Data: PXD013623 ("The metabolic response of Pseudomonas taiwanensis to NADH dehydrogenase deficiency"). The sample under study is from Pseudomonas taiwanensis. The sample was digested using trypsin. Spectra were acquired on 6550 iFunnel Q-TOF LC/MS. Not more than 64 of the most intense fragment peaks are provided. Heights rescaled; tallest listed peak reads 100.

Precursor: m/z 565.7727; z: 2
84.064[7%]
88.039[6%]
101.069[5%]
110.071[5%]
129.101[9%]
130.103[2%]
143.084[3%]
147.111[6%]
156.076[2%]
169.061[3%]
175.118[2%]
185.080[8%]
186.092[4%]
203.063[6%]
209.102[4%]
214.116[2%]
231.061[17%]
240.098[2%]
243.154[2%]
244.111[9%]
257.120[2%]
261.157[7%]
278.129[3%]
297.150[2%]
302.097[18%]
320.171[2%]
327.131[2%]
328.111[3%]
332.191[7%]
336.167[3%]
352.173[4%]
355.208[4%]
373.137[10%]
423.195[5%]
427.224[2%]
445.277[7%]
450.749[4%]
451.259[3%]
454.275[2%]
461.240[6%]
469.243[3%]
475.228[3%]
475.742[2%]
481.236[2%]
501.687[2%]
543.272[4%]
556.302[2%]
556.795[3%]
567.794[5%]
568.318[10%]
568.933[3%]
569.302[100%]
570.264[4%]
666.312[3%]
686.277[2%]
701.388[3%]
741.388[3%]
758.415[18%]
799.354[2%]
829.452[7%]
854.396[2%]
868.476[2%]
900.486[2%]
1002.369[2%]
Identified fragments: 147.111 (y1), 261.157 (y2), 332.191 (y3), 445.277 (y4), 701.388 (y6), 758.415 (y7), 829.452 (y8), 900.486 (y9), 450.749 (y9 2+), 231.061 (b2), 302.097 (b3), 373.137 (b4), 686.277 (b7), 799.354 (b8), 129.101 (y1-H2O), 556.302 (y5-NH3), 741.388 (y7-NH3), 88.039 (a1), 203.063 (a2), 101.069 (immonium Q), 130.103 (y1-H2O M+1)
Suggested sequence: DDAAGQQIANK
Confidence: 0.99
Mods: none | Molecular formula: C45H75N15O19 | Share of listed intensity explained: 37% | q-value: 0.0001 | Source protein: Flagellin (HU747_17445, A0ABR6VA29) | Observed mass: 1129.531 Da